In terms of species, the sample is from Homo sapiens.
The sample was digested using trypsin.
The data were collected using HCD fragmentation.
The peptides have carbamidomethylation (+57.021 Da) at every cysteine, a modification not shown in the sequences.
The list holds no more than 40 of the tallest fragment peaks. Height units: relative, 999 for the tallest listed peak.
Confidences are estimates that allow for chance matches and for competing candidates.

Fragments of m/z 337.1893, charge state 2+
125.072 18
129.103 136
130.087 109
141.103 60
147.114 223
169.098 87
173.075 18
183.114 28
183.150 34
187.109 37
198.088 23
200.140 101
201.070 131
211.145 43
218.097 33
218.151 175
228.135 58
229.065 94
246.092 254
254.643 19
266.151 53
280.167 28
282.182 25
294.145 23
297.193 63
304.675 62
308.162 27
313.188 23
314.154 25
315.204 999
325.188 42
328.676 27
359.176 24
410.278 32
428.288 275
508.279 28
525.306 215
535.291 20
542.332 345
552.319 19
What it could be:
#1 MNLPAK - 0.99
Modifications: none
Theoretical neutral mass: 672.3629 Da
Precursor mass error: +1.7 ppm
Backbone bonds with an ion: 5 of 5
Neutral mass: 672.364 Da
Fragment ions:
125.072 18 n/a
129.103 136 y1-H2O
130.087 109 y1-NH3
141.103 60 internal-PA-CO
147.114 223 y1
169.098 87 internal-PA
173.075 18 n/a
183.114 28 n/a
183.150 34 internal-LP-CO
187.109 37 n/a
198.088 23 n/a
200.140 101 y2-H2O
201.070 131 n/a
211.145 43 internal-LP
218.097 33 a2
218.151 175 y2
228.135 58 internal-NL
229.065 94 b2-NH3
246.092 254 b2
254.643 19 n/a
266.151 53 n/a
280.167 28 n/a
282.182 25 internal-LPA
294.145 23 n/a
297.193 63 y3-H2O
304.675 62 n/a
308.162 27 n/a
313.188 23 n/a
314.154 25 n/a
315.204 999 y3
325.188 42 internal-NLP
328.676 27 prec-NH3++
359.176 24 b3
410.278 32 y4-H2O
428.288 275 y4
508.279 28 n/a
525.306 215 y5-NH3
535.291 20 n/a
542.332 345 y5
552.319 19 n/a